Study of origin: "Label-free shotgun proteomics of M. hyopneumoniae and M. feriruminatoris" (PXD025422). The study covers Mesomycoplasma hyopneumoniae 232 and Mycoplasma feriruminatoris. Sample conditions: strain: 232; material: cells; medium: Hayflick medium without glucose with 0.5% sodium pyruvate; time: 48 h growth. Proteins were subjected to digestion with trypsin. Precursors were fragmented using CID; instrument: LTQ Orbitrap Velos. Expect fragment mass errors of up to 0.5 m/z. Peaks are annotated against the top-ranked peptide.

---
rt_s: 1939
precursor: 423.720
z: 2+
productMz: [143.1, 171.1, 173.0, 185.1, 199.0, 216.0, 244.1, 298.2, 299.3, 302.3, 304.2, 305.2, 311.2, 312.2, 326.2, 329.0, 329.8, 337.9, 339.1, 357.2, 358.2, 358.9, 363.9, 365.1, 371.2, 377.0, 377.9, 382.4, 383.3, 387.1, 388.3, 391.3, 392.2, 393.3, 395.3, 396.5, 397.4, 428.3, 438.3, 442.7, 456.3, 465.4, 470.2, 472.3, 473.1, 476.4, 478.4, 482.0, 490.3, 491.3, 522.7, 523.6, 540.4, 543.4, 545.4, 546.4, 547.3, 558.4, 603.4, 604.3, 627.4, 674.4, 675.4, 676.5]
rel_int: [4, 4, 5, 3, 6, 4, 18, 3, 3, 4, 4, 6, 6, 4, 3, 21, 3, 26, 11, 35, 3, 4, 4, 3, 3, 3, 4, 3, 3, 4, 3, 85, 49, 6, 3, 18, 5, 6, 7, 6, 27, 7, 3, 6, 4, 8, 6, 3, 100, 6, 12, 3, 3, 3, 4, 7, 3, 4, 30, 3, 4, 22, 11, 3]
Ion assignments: 304.2 is y2 +ER | 391.3 is y3 +S | 490.3 is y4 +V | 603.4 is y5 +L | 674.4 is y6 +A | 337.9 is y6^2 | 173.0 is b2 +N[Deamidated]G | 244.1 is b3 +A | 357.2 is b4 +L | 456.3 is b5 +V | 543.4 is b6 +S | 472.3 is y4-H2O | 339.1 is b4-H2O | 438.3 is b5-H2O | 358.2 is b4 13C | 491.3 is y4 13C | 604.3 is y5 13C | 675.4 is y6 13C
Interpretation: N[Deamidated]GALVSER 0.99
PTMs: deamidation on N1
Elemental formula: C34H59N11O14
Calculated monoisotopic mass: 845.4243 Da
Intensity explained: 60%
Cleavages seen: 5 of 7
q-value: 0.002
Protein match: Leucine--tRNA ligase (leuS, Q5ZZP0)
Precursor neutral mass: 845.425 Da